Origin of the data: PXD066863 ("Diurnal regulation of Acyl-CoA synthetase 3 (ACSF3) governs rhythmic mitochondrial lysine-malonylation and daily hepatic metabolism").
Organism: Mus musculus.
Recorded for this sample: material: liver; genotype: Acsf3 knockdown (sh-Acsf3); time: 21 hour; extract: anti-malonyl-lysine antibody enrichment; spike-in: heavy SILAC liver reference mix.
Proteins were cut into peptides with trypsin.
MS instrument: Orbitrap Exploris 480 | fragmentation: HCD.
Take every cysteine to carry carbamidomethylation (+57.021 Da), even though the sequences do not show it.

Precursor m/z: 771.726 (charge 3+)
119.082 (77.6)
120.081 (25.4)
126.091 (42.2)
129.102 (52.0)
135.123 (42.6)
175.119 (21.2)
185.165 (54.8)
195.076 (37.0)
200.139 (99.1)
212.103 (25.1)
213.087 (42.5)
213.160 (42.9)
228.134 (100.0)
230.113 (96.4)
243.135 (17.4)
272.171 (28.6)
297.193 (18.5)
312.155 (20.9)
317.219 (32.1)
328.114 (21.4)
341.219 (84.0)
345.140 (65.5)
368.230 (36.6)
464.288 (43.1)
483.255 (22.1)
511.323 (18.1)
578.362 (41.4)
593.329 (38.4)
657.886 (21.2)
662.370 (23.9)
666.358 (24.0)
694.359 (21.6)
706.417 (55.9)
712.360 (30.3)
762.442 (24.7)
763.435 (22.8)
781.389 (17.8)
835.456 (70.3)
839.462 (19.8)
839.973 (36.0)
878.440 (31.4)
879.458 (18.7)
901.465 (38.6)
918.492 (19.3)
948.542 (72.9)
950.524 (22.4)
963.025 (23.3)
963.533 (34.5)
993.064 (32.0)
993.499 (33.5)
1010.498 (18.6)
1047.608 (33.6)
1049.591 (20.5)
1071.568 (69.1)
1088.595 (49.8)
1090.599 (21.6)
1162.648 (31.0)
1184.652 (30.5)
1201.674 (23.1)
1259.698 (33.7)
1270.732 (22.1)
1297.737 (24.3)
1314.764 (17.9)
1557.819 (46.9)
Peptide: TQDPAKAPNSPDVLEIEFK[Malonyl]K
Probability correct: 80%
Other possibilities: TQDPAKAPNSPDVLEIEFKK[Malonyl] (prob. 10%)
Source protein: Argininosuccinate synthase (Ass1, P16460); Residues: 210-229; Organism: Mus musculus
Assignments under the best match: y6 at 879.458 | b2 +TQ at 230.113 | b3 +D at 345.140 | b7 at 712.360 | b10 +PNS at 1010.498 | y1-H2O at 129.102 | b2-H2O at 212.103 | b2-NH3 at 213.087 | b3-NH3 at 328.114 | b6-H2O^2+ at 312.155 | b7-H2O at 694.359 | immonium F at 120.081